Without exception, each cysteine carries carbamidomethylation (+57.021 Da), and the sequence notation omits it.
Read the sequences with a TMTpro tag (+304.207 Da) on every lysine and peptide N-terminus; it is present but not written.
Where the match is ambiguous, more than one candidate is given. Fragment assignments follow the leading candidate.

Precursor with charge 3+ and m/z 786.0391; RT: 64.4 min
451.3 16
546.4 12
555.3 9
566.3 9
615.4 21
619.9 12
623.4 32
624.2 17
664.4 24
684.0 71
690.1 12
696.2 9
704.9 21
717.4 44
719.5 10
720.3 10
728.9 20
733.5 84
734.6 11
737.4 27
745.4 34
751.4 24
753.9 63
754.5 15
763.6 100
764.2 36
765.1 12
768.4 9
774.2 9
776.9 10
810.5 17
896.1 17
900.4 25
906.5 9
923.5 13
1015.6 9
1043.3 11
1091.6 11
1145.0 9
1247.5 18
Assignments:
451.3: y1
566.3: y2
623.4: y3
737.4: y4
923.5: y5
555.3: y6²⁺
728.9: y9²⁺
900.4: b5
1247.5: b8
624.2: b8²⁺
717.4: b9²⁺
810.5: b10²⁺
896.1: b12²⁺
906.5: y5-NH3
1091.6: y6-H2O
615.4: b8-H2O²⁺
Putative peptide: CSTSCPSYWWNGDK
Estimated confidence: confident, 99%
Modifications: only the fixed ones | Chemical formula: C91[13C]14H152N22[15N]4O31S2 | Monoisotopic mass: 2355.0909 Da | Precursor mass error: +1.9 ppm | Explained intensity: 33% | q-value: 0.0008 | From protein: Succinate dehydrogenase [ubiquinone] iron-sulfur subunit, mitochondrial (SDHB, P21912) | Precursor neutral mass: 2355.095 Da | Termini: one end was not made by the enzyme | Stretches of unproven order: C1-C5, P6-Y8

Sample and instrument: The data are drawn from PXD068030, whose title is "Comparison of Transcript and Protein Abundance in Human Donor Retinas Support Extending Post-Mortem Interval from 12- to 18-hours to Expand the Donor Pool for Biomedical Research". The analysed material came from Homo sapiens. Experimental condition: material: retina (macular punch inferior to fovea); mixed in multiplex: post-mortem interval 12 h and 18 h, 7 donors; fraction: high pH fraction 30% acetonitrile. The protease here was trypsin. The instrument was Orbitrap Eclipse, and the fragmentation method was CID. Fragment m/z values are accurate only to about 0.5.